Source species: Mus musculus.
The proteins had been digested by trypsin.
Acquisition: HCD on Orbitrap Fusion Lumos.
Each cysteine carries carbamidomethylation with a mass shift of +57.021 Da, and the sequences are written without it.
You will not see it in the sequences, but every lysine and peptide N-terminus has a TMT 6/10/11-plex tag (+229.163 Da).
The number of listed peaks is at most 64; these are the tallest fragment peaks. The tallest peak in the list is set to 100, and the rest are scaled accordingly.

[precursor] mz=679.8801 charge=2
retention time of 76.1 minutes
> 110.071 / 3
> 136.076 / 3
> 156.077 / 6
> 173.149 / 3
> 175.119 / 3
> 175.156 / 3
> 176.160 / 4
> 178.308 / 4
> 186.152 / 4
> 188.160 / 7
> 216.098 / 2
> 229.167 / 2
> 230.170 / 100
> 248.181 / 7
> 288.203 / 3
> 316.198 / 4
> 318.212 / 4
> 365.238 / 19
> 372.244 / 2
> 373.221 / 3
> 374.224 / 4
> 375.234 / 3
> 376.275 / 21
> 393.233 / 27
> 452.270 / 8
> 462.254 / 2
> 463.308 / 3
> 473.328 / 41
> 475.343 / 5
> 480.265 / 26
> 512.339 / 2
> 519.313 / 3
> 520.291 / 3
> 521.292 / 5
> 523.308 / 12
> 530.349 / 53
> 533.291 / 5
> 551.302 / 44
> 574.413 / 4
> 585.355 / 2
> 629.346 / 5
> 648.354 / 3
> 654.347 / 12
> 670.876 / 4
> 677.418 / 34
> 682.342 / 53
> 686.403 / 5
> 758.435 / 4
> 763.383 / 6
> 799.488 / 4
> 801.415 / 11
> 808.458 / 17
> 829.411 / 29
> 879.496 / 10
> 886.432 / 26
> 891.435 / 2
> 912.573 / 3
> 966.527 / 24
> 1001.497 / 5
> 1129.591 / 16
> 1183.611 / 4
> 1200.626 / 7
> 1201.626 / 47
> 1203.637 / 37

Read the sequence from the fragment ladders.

The precursor, m/z 679.8801 with charge state 2+, has neutral mass 1357.746 Da.

The y series is read from the C-terminus and starts from water plus a proton (19.018):
y1 376.275: +357.257 = K(+229.16)
y2 473.328: +97.053 = P
y3 530.349: +57.021 = G
y4 677.418: +147.069 = F
y5 808.458: +131.040 = M
y6 879.496: +71.038 = A
y7 966.527: +87.031 = S
Final y -> MH+: 392.23 = Y with the terminal +229.16

Start at 1.007 (a proton) and follow the b series from the N-terminus:
b1 393.233: +392.226 = Y with the terminal +229.16
b2 480.265: +87.032 = S
b3 551.302: +71.037 = A
b4 682.342: +131.040 = M
b5 829.411: +147.069 = F
b6 886.432: +57.021 = G
The gap from the last b ion to the whole peptide (MH+, less water) is 454.31, which corresponds to maybe K(+229.16) + P; order not shown

The match is YSAMFGPK (calculated mass 1357.747 Da).

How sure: 99%
Ion assignments: y1 376.275 | y2 473.328 | y3 530.349 | y4 677.418 | y5 808.458 | y6 879.496 | y7 966.527 | b1 393.233 | b2 480.265 | b3 551.302 | b4 682.342 | b5 829.411 | b6 886.432 | y3-H2O 512.339 | b2-H2O 462.254 | b3-H2O 533.291 | a1 365.238 | a2 452.270 | a3 523.308 | a4 654.347 | a5 801.415 | prec-H2O++ 670.876 | imm. Y 136.076 | tag ion 230.170